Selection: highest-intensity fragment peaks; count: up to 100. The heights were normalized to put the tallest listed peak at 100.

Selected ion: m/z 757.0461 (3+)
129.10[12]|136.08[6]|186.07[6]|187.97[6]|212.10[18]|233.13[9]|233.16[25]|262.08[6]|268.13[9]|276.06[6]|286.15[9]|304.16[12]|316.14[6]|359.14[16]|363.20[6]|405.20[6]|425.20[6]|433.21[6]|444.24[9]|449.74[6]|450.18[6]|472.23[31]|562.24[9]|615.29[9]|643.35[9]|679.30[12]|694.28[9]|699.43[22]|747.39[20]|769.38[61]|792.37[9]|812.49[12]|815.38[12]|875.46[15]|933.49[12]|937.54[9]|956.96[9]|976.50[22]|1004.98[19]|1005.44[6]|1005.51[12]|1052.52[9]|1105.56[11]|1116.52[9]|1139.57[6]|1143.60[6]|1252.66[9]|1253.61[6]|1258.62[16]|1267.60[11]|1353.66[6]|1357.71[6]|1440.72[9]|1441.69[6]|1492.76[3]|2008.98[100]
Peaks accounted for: {"y17": 2008.98, "y13++": 769.38, "a2": 233.16, "y8": 976.50, "y6": 747.39, "y17++": 1004.98, "int(PN)": 212.10, "y7": 875.46, "y2": 304.16, "y9": 1105.56, "y2-H2O": 286.15, "y5-NH3": 643.35, "y12": 1440.72, "y3": 433.21, "y11": 1353.66}
Possible peptides:
1. LFPNM(+15.99)LPSTFETQSVKEER [0.99]
Chemical formula: C100H157N25O33S
Explained intensity: 47%
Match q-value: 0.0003
Observed mass: 2268.116 Da
Order not shown by the fragments: L1-F2, P3-L6, T9-F10, S14-K16, E18-R19

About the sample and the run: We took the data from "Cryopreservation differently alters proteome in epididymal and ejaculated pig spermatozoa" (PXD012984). Taxonomy: Sus scrofa domesticus. Sperm pellets extracted in urea/thiourea/CHAPS buffer, cleaned by 1D SDS-PAGE, in-gel trypsin digestion; nanoLC C18 180 min gradient on TripleTOF 5600, data-dependent acquisition for the spectral library and SWATH for quantification. The sample: material: spermatozoa. Proteins were subjected to digestion with trypsin. Source instrument: TripleTOF 5600.